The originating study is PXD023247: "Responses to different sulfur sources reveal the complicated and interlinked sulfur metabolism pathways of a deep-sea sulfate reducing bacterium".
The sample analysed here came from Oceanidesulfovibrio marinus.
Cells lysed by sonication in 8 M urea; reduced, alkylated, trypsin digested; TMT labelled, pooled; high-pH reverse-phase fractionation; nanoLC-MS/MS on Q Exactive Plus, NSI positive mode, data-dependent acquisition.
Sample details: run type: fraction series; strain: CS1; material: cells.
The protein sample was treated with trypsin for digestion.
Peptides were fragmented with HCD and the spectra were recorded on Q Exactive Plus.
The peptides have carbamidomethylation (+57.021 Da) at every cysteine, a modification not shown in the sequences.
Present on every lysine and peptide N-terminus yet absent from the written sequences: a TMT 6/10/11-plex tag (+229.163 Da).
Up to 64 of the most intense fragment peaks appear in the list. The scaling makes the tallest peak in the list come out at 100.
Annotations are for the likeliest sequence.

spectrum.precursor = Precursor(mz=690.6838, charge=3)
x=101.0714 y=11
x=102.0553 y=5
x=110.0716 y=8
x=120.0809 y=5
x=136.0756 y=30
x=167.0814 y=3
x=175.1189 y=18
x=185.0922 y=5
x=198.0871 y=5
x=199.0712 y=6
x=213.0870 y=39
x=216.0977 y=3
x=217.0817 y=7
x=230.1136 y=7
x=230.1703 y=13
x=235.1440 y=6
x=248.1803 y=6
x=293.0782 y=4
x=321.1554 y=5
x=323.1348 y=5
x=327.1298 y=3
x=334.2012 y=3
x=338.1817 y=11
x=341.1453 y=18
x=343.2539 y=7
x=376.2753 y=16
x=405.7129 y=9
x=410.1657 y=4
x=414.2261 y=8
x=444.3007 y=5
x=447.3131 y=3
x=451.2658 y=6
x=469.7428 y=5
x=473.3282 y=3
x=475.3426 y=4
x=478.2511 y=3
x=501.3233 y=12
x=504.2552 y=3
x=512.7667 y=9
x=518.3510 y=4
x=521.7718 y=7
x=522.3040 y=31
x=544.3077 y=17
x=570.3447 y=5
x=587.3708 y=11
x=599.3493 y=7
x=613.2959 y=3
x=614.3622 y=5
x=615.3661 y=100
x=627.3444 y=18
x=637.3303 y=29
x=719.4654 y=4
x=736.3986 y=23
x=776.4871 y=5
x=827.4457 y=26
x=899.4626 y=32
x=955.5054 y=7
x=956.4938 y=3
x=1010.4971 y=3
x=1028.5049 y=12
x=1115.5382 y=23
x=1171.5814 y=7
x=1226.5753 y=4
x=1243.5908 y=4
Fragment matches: 175.12 is y1 +R, 338.18 is y2 +Y, 451.27 is y3 +L, 522.30 is y4 +A, 637.33 is y5 +D, 736.40 is y6 +V, 899.46 is y7 +Y, 1028.50 is y8 +E, 1115.54 is y9 +S, 1243.59 is y10 +Q, 343.25 is b1 +L, 444.30 is b2 +T, 501.32 is b3 +G, 615.37 is b4 +N, 827.45 is b6 +PD, 955.51 is b7 +Q, 1171.58 is b9 +SE, 321.16 is y2-NH3, 1010.50 is y8-H2O, 1226.58 is y10-NH3, 613.30 is y10-H2O^2, 473.33 is a3, 587.37 is a4, 185.09 is PD-CO internal, 198.09 is QS-H2O internal, 199.07 is SE-H2O internal, 213.09 is PD internal, 216.10 is QS internal, 217.08 is SE internal, 327.13 is NPD internal, 341.15 is PDQ internal, 101.07 is immonium Q, 102.06 is immonium E, 136.08 is immonium Y, 230.17 is cleaved tag
Plausible peptides:
1. LTGNPDQSEYVDALYR: very strong
Modified residues: only the fixed ones
Molecular formula: C88[13C]4H141N22[15N]O31
Mass error: +1.3 ppm
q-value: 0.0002
Protein: Chemotaxis protein CheA (E8L03_05850, A0ABX6ND03)
Residues: 398-413
Neutral mass: 2069.030 Da
Stretches of unproven order: P5-D6